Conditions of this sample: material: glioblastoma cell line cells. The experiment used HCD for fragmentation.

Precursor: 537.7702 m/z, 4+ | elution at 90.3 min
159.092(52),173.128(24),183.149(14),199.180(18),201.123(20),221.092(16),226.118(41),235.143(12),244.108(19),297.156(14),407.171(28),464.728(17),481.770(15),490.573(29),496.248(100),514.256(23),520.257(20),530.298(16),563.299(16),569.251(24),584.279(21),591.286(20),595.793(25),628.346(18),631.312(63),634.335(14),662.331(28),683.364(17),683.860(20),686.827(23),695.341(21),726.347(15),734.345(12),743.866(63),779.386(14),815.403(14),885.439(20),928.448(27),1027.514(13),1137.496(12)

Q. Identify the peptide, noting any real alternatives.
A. YGWLAAPQAYVSEKHEGNK [0.99]

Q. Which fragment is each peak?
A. 584.28 -> y(5) | 928.45 -> y(8) | 464.73 -> y(8)²⁺ | 1027.51 -> y(9) | 595.79 -> y(10)²⁺ | 631.31 -> y(11)²⁺ | 695.34 -> y(12)²⁺ | 743.87 -> y(13)²⁺ | 496.25 -> y(13)³⁺ | 779.39 -> y(14)²⁺ | 221.09 -> b(2) | 407.17 -> b(3) | 520.26 -> b(4) | 591.29 -> b(5) | 662.33 -> b(6) | 686.83 -> y(12)-NH3²⁺ | 563.30 -> a(5) | 634.34 -> a(6) | 226.12 -> internal PQ | 244.11 -> internal GW | 297.16 -> internal APQ | 159.09 -> immonium W

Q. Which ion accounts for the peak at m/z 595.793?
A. The peak at m/z 595.793 comes from y(10)²⁺, that is, the last 10 residues (YVSEKHEGNK), charge 2+.

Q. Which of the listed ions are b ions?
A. b2, b3, b4, b5 and b6.